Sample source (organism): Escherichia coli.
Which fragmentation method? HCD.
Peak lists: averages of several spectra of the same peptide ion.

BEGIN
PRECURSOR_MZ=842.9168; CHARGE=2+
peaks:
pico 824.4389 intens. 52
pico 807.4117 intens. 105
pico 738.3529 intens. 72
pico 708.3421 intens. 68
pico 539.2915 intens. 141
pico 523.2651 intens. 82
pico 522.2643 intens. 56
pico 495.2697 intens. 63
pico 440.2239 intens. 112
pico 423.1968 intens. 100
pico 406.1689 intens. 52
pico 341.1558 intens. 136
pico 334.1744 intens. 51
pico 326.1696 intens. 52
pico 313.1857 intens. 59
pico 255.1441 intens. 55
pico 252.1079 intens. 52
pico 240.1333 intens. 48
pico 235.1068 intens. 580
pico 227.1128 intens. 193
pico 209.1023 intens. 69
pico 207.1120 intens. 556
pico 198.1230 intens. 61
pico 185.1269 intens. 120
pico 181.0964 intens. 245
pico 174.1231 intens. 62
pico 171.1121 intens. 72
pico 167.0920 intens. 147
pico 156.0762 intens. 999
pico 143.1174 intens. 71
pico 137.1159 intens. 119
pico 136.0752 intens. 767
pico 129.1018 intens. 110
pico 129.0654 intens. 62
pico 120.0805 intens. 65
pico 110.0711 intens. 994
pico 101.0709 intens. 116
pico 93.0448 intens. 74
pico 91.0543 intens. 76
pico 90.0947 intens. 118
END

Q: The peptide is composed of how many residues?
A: Peptide length = 15 residues.

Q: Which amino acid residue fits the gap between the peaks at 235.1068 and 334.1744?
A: A difference of 99.0676 is observed; it matches valine (V), residue mass 99.0684.

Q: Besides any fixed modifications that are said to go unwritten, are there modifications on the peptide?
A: Yes, this peptide has carbamidomethylation on M8.

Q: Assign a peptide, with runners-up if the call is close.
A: YAVGQGPM(cam)WVVVNAH, firm

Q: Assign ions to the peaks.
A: 101.0709: immonium Q; 110.0711: immonium H; 136.0752: immonium Y; 143.1174: internal AV-CO; 156.0762: y1; 171.1121: internal AV; 207.1120: a2; 209.1023: y2-H2O; 227.1128: y2; 235.1068: b2; 313.1857: internal VVN; 334.1744: b3; 341.1558: y3; 423.1968: y4-NH3; 440.2239: y4; 522.2643: y5-NH3; 539.2915: y5; 807.4117: y7-NH3; 824.4389: y7